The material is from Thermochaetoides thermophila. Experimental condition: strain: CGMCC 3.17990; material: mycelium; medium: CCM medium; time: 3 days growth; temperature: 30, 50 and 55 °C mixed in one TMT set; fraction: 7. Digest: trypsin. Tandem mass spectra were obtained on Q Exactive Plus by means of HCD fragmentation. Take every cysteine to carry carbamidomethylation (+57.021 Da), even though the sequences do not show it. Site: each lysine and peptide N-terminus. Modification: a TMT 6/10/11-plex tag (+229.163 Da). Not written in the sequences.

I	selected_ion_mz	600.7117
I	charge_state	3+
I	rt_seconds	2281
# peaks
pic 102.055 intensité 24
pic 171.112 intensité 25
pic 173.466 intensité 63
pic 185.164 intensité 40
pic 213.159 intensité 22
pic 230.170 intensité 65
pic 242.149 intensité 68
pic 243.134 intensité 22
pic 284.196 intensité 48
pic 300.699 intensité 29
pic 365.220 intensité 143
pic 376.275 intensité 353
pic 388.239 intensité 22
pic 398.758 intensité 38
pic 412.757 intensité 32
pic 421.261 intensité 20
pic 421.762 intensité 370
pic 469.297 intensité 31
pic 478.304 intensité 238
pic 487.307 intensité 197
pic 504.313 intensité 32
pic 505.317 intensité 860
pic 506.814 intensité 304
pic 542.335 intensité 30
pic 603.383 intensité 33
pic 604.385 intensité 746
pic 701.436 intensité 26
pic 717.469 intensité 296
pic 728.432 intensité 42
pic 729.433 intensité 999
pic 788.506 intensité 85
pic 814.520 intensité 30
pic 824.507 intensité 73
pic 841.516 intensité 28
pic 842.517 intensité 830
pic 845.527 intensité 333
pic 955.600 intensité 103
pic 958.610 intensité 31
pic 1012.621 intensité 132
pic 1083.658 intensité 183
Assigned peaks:
mz,ion
376.275,y1
505.317,y2
604.385,y3
717.469,y4
788.506,y5
845.527,y6
958.610,y7
388.239,b2
487.307,b3
729.433,b5
842.517,b6
955.600,b7
1012.621,b8
1083.658,b9
469.297,b3-H2O
824.507,b6-H2O
701.436,a5
814.520,a6
171.112,internal AV
185.164,internal VL-CO
213.159,internal VL
242.149,internal LGA
243.134,internal LE
284.196,internal AVL
102.055,Imm-E
230.170,tag ion
Candidate peptides:
1. SAVLELLGALVEK (0.99)
Mods: only the fixed ones | Species: Chaetomium thermophilum | Order not fixed by the main ion series: S1-A2, L4-E5